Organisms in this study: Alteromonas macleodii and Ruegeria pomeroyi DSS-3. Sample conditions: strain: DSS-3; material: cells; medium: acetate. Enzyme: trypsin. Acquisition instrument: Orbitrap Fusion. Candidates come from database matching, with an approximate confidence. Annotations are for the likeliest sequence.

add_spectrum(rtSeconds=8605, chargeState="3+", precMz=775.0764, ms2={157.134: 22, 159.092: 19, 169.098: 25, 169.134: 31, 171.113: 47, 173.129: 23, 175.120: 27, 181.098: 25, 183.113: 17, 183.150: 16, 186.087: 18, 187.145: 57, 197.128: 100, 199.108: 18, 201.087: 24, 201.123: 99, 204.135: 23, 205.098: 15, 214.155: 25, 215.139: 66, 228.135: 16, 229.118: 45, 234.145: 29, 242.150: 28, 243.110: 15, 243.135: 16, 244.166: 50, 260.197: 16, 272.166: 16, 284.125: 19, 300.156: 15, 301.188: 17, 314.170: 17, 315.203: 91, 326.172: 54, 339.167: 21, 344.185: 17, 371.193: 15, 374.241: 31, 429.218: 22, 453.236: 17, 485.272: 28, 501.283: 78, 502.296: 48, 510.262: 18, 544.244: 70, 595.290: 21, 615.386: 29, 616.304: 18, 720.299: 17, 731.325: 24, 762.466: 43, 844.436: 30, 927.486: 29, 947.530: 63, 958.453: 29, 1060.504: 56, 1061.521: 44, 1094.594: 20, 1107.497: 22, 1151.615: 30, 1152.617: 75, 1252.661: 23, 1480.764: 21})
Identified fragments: 260.197 = y2 +LK, 374.241 = y3 +N, 502.296 = y4 +Q, 615.386 = y5 +L, 762.466 = y6 +F, 947.530 = y8 +GQ, 1094.594 = y9 +F, 1151.615 = y10 +G, 1252.661 = y11 +T, 1480.764 = y13 +DL, 215.139 = b2 +LT, 344.185 = b3 +E, 958.453 = b9, 485.272 = y4-NH3, 243.135 = y4-NH3++, 197.128 = b2-H2O, 326.172 = b3-H2O, 187.145 = a2, 429.218 = internal PTMV, 544.244 = internal PTMVD
Ranking:
1) LTEAPTMVDLTGFGQFLQNLK, 90%
Monoisotopic mass: 2322.1930 Da | Intensity explained: 37% | Backbone bonds with an ion: 13 of 20 | Protein match: Peptide O-xylosyltransferase (SPO0035, Q5LWI5) | Position in protein: 507-527 | Organism: Ruegeria pomeroyi | Precursor neutral mass: 2322.207 Da | Residues the ladder does not order: L1-T2, A4-V8, G14-Q15, L20-K21